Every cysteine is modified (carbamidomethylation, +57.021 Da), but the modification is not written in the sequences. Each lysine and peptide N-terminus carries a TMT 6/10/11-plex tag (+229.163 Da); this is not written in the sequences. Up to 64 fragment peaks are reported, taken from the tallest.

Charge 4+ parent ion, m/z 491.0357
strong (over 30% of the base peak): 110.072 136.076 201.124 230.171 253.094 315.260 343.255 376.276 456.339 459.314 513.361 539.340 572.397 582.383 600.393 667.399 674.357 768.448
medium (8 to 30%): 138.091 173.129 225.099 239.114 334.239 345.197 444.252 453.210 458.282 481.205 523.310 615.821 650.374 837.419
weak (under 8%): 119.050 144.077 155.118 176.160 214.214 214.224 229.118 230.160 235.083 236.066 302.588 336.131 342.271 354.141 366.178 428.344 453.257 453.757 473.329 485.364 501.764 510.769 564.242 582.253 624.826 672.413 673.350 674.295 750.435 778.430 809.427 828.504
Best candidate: LLGSIDIDHTQYK
Estimated confidence: high
Modifications: only the fixed ones; Chemical formula: C83[13C]8H147N19[15N]2O26; Mass error: +5.2 ppm; Cleavages seen: 12 of 12; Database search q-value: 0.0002
Assignments: 376.28 -> y1, 539.34 -> y2, 667.40 -> y3, 768.45 -> y4, 453.26 -> y5++, 510.77 -> y6++, 624.83 -> y8++, 343.26 -> b1, 456.34 -> b2, 513.36 -> b3, 600.39 -> b4, 828.50 -> b6, 650.37 -> y3-NH3, 750.44 -> y4-H2O, 444.25 -> y5-H2O++, 501.76 -> y6-H2O++, 615.82 -> y8-H2O++, 582.38 -> b4-H2O, 315.26 -> a1, 428.34 -> a2, 485.36 -> a3, 572.40 -> a4, 173.13 -> int(SI-CO), 201.12 -> int(SI), 225.10 -> int(DH-CO), 229.12 -> int(ID), 239.11 -> int(HT), 253.09 -> int(DH), 336.13 -> int(DHT-H2O), 354.14 -> int(DHT), 366.18 -> int(IDH), 481.21 -> int(DIDH), 110.07 -> immonium H, 136.08 -> immonium Y, 230.17 -> tag ion

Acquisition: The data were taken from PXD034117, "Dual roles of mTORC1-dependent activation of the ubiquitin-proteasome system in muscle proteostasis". Taxonomy: Mus musculus. The protease here was trypsin. Measurements were performed with Q Exactive HF as the instrument.